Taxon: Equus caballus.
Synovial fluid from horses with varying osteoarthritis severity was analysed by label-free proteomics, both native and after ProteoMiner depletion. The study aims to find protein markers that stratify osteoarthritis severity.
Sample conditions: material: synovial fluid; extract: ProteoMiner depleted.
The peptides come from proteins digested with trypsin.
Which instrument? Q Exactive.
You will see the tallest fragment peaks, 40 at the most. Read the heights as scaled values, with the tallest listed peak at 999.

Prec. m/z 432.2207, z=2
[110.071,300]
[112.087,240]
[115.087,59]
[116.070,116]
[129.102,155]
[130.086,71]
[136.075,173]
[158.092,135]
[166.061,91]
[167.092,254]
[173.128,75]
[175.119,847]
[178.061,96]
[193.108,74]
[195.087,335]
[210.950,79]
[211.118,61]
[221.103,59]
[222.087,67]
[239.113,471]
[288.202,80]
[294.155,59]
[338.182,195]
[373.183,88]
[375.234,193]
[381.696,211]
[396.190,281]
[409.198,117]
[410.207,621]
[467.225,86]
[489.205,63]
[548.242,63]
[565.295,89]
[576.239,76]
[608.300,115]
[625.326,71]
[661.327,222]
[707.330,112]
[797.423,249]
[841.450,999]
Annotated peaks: 175.119 is y1 +R; 288.202 is y2 +L; 375.234 is y3 +S; 625.326 is y5 +VE[Cation:Na]; 381.696 is y6(2+) +H; 239.113 is b2 +TH; 338.182 is b3 +V; 489.205 is b4 +E[Cation:Na]; 576.239 is b5 +S; 158.092 is y1-NH3; 608.300 is y5-NH3; 373.183 is y6-NH3(2+); 221.103 is b2-H2O; 211.118 is a2; 548.242 is a5; 110.071 is immonium H; 112.087 is immonium R-NH3
Peptide call: THVESLR + a sodium ion in place of a proton (+21.982 Da) (site open) (very likely, 90%)
From protein: Apolipoprotein A-I (APOA1, A0A9L0RR06)
Organism: Equus caballus